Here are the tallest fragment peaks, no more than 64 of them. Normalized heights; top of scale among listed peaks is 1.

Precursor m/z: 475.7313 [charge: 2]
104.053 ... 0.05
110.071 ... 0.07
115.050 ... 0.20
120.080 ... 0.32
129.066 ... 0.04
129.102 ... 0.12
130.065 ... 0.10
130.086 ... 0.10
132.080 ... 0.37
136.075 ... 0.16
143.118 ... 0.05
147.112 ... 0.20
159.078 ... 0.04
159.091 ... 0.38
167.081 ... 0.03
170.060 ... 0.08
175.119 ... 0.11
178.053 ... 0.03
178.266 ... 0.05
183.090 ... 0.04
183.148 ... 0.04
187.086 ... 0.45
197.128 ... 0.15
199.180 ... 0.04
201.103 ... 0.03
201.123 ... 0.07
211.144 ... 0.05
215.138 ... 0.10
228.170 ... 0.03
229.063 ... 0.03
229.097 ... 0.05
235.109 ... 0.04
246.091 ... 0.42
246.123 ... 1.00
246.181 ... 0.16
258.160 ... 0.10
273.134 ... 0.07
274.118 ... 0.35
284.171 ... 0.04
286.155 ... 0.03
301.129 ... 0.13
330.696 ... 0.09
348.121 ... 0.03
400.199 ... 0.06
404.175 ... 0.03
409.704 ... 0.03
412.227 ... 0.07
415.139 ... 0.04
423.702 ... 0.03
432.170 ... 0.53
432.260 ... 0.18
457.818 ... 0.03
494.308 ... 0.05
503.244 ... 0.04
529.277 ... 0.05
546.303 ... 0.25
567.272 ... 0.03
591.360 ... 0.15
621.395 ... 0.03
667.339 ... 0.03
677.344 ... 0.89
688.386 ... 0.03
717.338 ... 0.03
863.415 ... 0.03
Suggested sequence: SWMNWVK
P(correct): 99%
Theoretical neutral mass: 949.4480 Da
Mass error: +0.0 ppm
Explained intensity: 60%
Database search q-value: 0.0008
Peaks accounted for: 104.053 immonium M, 129.102 y1-H2O, 130.086 y1-NH3, 147.112 y1, 159.091 immonium W, 228.170 y2-H2O, 246.091 int MN, 246.123 a2, 246.181 y2, 258.160 int WV-CO, 273.134 int NW-CO, 274.118 b2, 286.155 int WV, 301.129 int NW, 400.199 int NWV, 423.702 y6-NH3++, 432.170 int WMN, 432.260 y3, 529.277 y4-NH3, 546.303 y4, 677.344 y5, 863.415 y6

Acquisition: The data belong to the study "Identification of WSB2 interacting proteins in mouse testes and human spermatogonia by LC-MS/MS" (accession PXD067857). Species listed for the study: Homo sapiens and Mus musculus. Recorded for this sample: material: testis lysate; treatment: control IgG pull-down. The proteins were cleaved with trypsin. Instrument for these spectra: Orbitrap Fusion Lumos. Fragment peaks have been charge-reduced to 1+ wherever their charge could be determined.